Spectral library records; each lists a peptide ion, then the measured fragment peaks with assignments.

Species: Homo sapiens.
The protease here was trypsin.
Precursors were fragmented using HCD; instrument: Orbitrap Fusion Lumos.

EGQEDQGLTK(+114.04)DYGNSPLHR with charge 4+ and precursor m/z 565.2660
[
164.438 (11)
169.060 (33) "b2-H2O"
175.119 (22) "y1"
178.217 (100)
186.088 (24) "int GQ"
226.833 (12)
241.083 (15)
261.662 (14) "y4(2+)"
297.119 (51) "b3-H2O"
312.178 (17) "y2"
362.199 (19) "y6(2+)"
385.219 (15)
431.956 (12)
448.893 (18)
467.902 (18) "y11(3+)"
521.236 (14) "y9-NH3(2+)"
522.315 (86) "y4"
523.180 (21)
529.756 (34) "y9(2+)"
556.297 (13)
559.810 (13)
609.350 (41) "y5"
629.324 (13)
650.821 (15) "y10(2+)"
685.658 (16)
701.348 (57) "y11(2+)"
723.377 (16) "y6"
726.267 (17) "b7-H2O"
745.444 (26)
767.432 (20)
780.410 (25) "y7"
786.397 (26) "y13(2+)"
786.903 (31) "y13(2+) 13C"
1058.498 (27) "y9"
1826.368 (19)
]
Match confidence: 99%

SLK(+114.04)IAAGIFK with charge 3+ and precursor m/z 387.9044
[
111.044 (6)
114.564 (6)
115.049 (7)
120.080 (25) "imm F"
123.116 (26)
129.054 (17)
129.102 (35) "y1-H2O"
130.086 (10) "y1-NH3"
141.102 (13)
143.082 (9)
143.094 (58)
143.118 (15)
145.052 (29)
146.059 (59)
147.112 (28) "y1"
173.128 (100) "a2"
178.207 (28)
178.226 (34)
184.132 (12)
200.102 (9) "int AAG"
201.123 (17) "b2"
202.107 (35)
216.121 (8)
217.485 (7)
222.135 (6) "b3(2+)"
235.087 (6)
236.167 (7)
242.151 (13) "int AGI"
245.150 (11)
262.097 (32)
271.212 (7)
274.072 (6)
276.171 (14) "y2-H2O"
284.434 (18)
284.517 (13)
284.684 (28)
285.009 (11)
285.190 (28)
290.092 (16)
291.100 (21)
292.108 (9)
294.032 (6)
294.181 (85) "y2"
313.187 (14) "int IAAG"
325.725 (9)
328.235 (19)
355.070 (30)
356.229 (10)
368.229 (9)
384.736 (24)
386.244 (13)
406.259 (7)
425.249 (7) "b3-H2O"
427.271 (6)
443.262 (50) "b3"
464.287 (42) "y4"
469.280 (15)
485.289 (9)
491.797 (6)
535.325 (44) "y5"
556.339 (6)
606.362 (51) "y6"
719.442 (13) "y7"
760.293 (7)
]
Match confidence: 99%

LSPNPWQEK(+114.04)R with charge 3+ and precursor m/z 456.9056
[
120.080 (14)
121.007 (4)
121.370 (4)
125.070 (7)
125.107 (6)
128.107 (6)
129.102 (31)
130.064 (11)
130.086 (10)
136.075 (14)
141.102 (8)
141.374 (5)
143.117 (12)
147.112 (18)
154.266 (6)
155.117 (10)
159.091 (24) "imm W"
167.081 (22)
171.114 (8)
173.128 (59) "a2"
175.118 (22) "y1"
178.207 (23)
178.227 (23)
183.149 (9)
184.108 (11) "int PN-CO"
201.123 (43) "b2"
211.145 (8)
212.103 (73) "int PN"
218.150 (8)
234.124 (13)
244.165 (10)
256.144 (16) "int PW-CO"
276.166 (9)
284.139 (17) "int PW"
326.174 (6)
371.194 (7)
373.169 (6)
417.256 (23) "y2"
439.228 (11)
445.273 (8)
450.741 (8)
467.248 (7)
479.250 (63) "y6(2+)"
516.315 (10)
527.767 (13)
536.265 (8) "y7(2+)"
546.300 (43) "y3"
556.281 (9)
559.266 (7)
584.801 (21) "y8(2+)"
585.295 (18)
656.347 (13) "y4-H2O"
657.331 (14) "y4-NH3"
674.358 (66) "y4"
730.415 (9)
763.391 (11)
843.449 (9)
860.439 (24) "y5"
957.489 (100) "y6"
1071.508 (11)
1077.037 (8)
]
Match confidence: 99%

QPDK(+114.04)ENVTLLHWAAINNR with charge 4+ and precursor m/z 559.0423
[
159.092 (14) "imm W"
175.119 (10) "y1"
178.217 (100)
201.123 (10) "int VT"
251.149 (19) "int LH"
387.162 (13)
394.137 (13)
403.203 (26) "y3"
436.621 (12)
440.219 (24)
488.280 (22)
491.256 (42) "y8(2+)"
516.288 (19) "y4"
548.298 (19)
550.300 (12)
566.255 (15) "b4-NH3"
575.332 (14)
587.334 (51) "y5"
604.341 (20) "y10(2+)"
604.839 (36)
654.863 (83) "y11(2+)"
658.365 (65) "y6"
688.420 (20)
695.284 (18)
704.399 (16) "y12(2+)"
704.903 (18) "y12(2+) 13C"
809.347 (13) "b6-NH3"
817.474 (23)
844.442 (100) "y7"
981.495 (28) "y8"
]
Match confidence: 99%